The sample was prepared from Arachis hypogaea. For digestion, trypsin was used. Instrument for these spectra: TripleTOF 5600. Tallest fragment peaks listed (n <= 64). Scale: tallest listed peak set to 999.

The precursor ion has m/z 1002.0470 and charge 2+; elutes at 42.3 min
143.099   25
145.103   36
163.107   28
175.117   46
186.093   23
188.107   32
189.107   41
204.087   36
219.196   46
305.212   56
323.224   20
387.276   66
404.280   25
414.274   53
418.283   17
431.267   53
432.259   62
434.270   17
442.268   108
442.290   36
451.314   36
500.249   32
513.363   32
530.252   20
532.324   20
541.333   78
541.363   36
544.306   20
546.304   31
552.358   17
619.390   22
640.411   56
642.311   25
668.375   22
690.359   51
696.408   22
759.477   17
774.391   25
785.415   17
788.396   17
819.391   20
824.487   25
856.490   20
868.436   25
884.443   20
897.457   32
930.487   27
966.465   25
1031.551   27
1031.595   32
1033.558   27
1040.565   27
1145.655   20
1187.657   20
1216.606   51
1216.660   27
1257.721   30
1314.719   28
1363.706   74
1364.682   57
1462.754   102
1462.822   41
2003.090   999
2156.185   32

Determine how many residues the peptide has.
Its length is 15 residues.

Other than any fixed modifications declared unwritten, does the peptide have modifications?
Yes. Present: an iTRAQ 8-plex tag on the N-terminus.

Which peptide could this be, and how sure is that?
(itraq8)-HVVFGQVLEGMDIVR
Match confidence: 99%

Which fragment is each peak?
m/z 175.117: y(1)
m/z 305.212: intact tag
m/z 387.276: y(3)
m/z 414.274: a(1)
m/z 442.268: b(1)
m/z 541.333: b(2)
m/z 640.411: b(3)
m/z 690.359: y(6)
m/z 819.391: y(7)
m/z 1031.551: y(9)
m/z 1216.606: y(11)
m/z 1363.706: y(12)
m/z 1462.754: y(13)
m/z 2003.090: p